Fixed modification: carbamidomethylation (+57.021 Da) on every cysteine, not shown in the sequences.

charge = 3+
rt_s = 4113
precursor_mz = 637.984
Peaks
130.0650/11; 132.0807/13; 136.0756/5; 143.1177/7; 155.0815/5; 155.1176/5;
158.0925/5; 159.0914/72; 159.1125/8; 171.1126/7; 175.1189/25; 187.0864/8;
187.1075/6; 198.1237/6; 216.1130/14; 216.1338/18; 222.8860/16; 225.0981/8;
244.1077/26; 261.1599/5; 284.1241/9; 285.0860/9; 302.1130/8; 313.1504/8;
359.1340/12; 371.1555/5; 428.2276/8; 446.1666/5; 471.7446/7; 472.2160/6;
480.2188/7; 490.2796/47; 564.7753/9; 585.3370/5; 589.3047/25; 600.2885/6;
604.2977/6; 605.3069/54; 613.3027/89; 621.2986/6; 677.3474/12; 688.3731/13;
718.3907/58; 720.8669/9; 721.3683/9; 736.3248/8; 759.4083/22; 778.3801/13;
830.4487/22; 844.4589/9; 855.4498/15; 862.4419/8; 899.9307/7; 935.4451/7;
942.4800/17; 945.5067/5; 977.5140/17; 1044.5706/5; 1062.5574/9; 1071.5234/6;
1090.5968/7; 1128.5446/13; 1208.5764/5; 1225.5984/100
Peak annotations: 175.1189 y1, 490.2796 y4, 605.3069 y5, 718.3907 y6, 855.4498 y7, 428.2276 y7(2+), 942.4800 y8, 471.7446 y8(2+), 1071.5234 y9, 1128.5446 y10, 564.7753 y10(2+), 1225.5984 y11, 613.3027 y11(2+), 677.3474 y12(2+), 720.8669 y13(2+), 778.3801 y14(2+), 899.9307 y16(2+), 600.2885 y16(3+), 171.1126 b2, 472.2160 b4, 158.0925 y1-NH3, 1208.5764 y11-NH3, 604.2977 y11-H2O(2+), 143.1177 a2, 155.0815 int. PG, 198.1237 int. SK-H2O, 216.1130 int. GW-CO, 216.1338 int. SK, 225.0981 int. SH, 244.1077 int. GW, 284.1241 int. PGE, 302.1130 int. WD, 359.1340 int. GWD, 371.1555 int. PGES, 446.1666 int. GWDS, 621.2986 int. PGESHL, 159.0914 imm. W, 721.3683 y13(2+) iso1
Call: LGWDSKPGESHLDAMLR
Confidence in the match: very strong, 99%
PTMs: none
Calculated monoisotopic mass: 1910.9309 Da
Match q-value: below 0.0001
Source protein: Aminopeptidase (KK1_040231, A0A151R7C2)
Location: 643-659
Species: Cajanus cajan
Measured neutral mass: 1910.930 Da
Probable second peptide in the scan: SVLFAAVGTAGQR, charge 2, m/z 638.85; its peaks: 187.1075 b2, 589.3047 y6, 688.3731 y7, 759.4083 y8, 830.4487 y9, 977.5140 y10, 1090.5968 y11

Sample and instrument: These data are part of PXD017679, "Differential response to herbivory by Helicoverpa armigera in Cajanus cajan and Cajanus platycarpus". The sample comes from Cajanus cajan. The sample: material: leaf. Digest: trypsin. Instrument used: Q Exactive HF.